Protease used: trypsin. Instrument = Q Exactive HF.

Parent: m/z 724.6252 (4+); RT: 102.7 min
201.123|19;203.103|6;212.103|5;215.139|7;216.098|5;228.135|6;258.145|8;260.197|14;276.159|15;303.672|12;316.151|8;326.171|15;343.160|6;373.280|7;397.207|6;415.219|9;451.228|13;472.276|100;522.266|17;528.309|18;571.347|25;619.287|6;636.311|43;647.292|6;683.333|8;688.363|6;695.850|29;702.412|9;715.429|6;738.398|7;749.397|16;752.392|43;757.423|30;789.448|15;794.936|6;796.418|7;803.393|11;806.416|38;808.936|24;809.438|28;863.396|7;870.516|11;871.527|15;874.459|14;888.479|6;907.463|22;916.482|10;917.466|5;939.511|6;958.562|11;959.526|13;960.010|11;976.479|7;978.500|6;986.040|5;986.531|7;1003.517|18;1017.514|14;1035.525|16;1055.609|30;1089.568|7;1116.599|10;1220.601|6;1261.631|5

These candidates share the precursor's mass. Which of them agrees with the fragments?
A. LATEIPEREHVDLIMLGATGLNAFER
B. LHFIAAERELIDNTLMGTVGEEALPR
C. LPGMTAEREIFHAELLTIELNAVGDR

Answer: A (LATEIPEREHVDLIMLGATGLNAFER). In terms of matched b and y ions, the counts are 14 for A, 1 for B and 2 for C.

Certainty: strong, 90%
Fragment matches:
752.392	b13++
636.311	y5
806.416	y7
695.850	b12++
809.438	b14++ isotope
808.936	b14++
907.463	y8
528.309	b5
522.266	y4
1035.525	y10
749.397	y6
1017.514	y10-H2O
874.459	b15++
451.228	y3
415.219	b4
397.207	b4-H2O
688.363	y13-NH3++
228.135	internal LN
978.500	y9
619.287	y5-NH3
1261.631	y12-H2O